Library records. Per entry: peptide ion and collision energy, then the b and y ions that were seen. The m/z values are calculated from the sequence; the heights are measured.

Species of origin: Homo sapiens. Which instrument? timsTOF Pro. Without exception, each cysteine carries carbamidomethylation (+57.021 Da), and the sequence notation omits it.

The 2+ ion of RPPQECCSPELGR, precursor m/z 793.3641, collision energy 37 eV
345.224,628 y3
658.352,504 y6
928.376,611 b7
978.413,1000 y8
1015.408,381 b8
1107.456,602 y9
1241.504,664 b10

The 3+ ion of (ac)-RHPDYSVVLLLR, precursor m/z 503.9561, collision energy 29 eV
288.203,38 y2
336.178,575 b2
356.164,447 b5++
401.287,826 y3
514.371,1000 y4
548.258,187 b4
613.440,813 y5
711.321,226 b5
712.508,668 y6
798.353,306 b6
799.540,455 y7
897.421,468 b7
962.603,221 y8
996.490,315 b8

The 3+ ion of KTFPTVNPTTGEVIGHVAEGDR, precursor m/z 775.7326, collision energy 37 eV
347.167,385 y3
377.218,919 b3
392.191,716 y7++
420.702,905 y8++
474.271,959 b4
476.210,500 y4
477.244,885 y9++
526.778,784 y10++
547.247,784 y5
619.810,764 y12++
637.325,554 b12++
646.315,912 y6
670.334,615 y13++
674.387,554 b6
686.859,804 b13++
720.857,554 y14++
769.384,838 y15++
771.912,689 b15++
783.374,412 y7
788.430,567 b7
826.405,1000 y16++
840.396,750 y8
840.441,135 b16++
875.940,514 y17++
885.483,648 b8
889.975,608 b17++
953.480,676 y9
974.990,493 y19++
990.015,662 b19++
1048.524,622 y20++
1052.548,635 y10
1087.578,791 b10
1099.048,378 y21++
1144.600,135 b11
1238.612,757 y12
1273.642,534 b12
1372.711,385 b13
1440.708,514 y14
1537.760,230 y15